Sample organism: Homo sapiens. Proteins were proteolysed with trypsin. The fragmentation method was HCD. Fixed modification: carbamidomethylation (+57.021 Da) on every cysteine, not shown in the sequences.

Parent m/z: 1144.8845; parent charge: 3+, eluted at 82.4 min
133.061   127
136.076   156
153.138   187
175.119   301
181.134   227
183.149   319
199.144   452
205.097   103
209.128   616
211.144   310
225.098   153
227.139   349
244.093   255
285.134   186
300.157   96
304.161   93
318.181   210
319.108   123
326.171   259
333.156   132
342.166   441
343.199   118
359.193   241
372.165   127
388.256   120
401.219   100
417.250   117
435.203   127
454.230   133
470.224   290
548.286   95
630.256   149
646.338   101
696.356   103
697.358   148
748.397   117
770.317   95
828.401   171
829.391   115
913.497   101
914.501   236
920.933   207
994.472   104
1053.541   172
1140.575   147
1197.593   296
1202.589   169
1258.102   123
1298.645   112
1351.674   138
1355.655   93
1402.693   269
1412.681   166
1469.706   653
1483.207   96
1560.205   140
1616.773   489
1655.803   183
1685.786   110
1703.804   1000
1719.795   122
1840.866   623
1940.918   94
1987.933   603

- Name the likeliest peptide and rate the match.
  * (+42.01)-LADQCTGLQGFLVFHSFGGGTGSGFTSLLMER (99%)

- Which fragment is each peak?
  175.119 -> y1; 304.161 -> y2; 435.203 -> y3; 548.286 -> y4; 748.397 -> y6; 1053.541 -> y9; 1140.575 -> y10; 1197.593 -> y11; 1298.645 -> y12; 1355.655 -> y13; 1412.681 -> y14; 1469.706 -> y15; 1616.773 -> y16; 1703.804 -> y17; 1840.866 -> y18; 920.933 -> y18(2+); 1987.933 -> y19; 994.472 -> y19(2+); 1202.589 -> y23(2+); 1351.674 -> y26(2+); 227.139 -> b2; 342.166 -> b3; 470.224 -> b4; 630.256 -> b5; 1685.786 -> y17-H2O; 1258.102 -> y24-NH3(2+); 209.128 -> b2-H2O; 770.317 -> b7-H2O; 199.144 -> a2; 205.097 -> internal GF; 225.098 -> internal HS; 244.093 -> internal DQ; 285.134 -> internal FH; 318.181 -> internal GFL; 319.108 -> internal CTG; 333.156 -> internal QGF; 372.165 -> internal FHS; 417.250 -> internal GFLV

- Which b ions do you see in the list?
  b2, b3, b4 and b5.

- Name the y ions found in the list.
  y1, y2, y3, y4, y6, y9, y10, y11, y12, y13, y14, y15, y16, y17, y18, y19, y23 and y26.